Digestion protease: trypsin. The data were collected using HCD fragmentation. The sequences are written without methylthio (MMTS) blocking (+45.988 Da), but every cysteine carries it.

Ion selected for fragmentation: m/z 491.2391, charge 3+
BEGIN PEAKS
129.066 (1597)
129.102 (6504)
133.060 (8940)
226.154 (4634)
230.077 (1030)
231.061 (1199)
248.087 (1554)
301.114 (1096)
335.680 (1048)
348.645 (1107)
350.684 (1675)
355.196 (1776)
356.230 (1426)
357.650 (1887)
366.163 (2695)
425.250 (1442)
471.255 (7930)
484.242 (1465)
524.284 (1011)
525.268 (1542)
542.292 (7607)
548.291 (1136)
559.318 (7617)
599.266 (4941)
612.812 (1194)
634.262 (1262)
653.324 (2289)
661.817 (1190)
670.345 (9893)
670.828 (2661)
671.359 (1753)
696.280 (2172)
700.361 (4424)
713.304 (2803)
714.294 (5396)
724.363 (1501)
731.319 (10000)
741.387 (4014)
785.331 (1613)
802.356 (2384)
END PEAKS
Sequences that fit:
  KLNDAQAPKEEDN	99%
Chemical formula: C60H98N18O25
Calculated monoisotopic mass: 1470.6951 Da
Precursor error: +0.3 ppm
Intensity explained: 77%
Backbone bonds with an ion: 9 of 12
Cleavage: one end was not made by the enzyme
Peak annotations: y1 = 133.060, internal-PK = 226.154, y2-18 = 230.077, y2-17 = 231.061, y2 = 248.087, internal-NDA = 301.114, b6^2+ = 335.680, internal-PKE = 355.196, b3 = 356.230, y6-17^2+ = 357.650, y6^2+ = 366.163, internal-QAPK = 425.250, b4 = 471.255, internal-PKEE = 484.242, b5-18 = 524.284, b5-17 = 525.268, b5 = 542.292, b10^2+ = 548.291, internal-PKEED = 599.266, b11^2+ = 612.812, y5 = 634.262, b6-17 = 653.324, b12-17^2+ = 661.817, b6 = 670.345, y6-18 = 713.304, y6-17 = 714.294, b7-17 = 724.363, y6 = 731.319, b7 = 741.387, y7-17 = 785.331, y7 = 802.356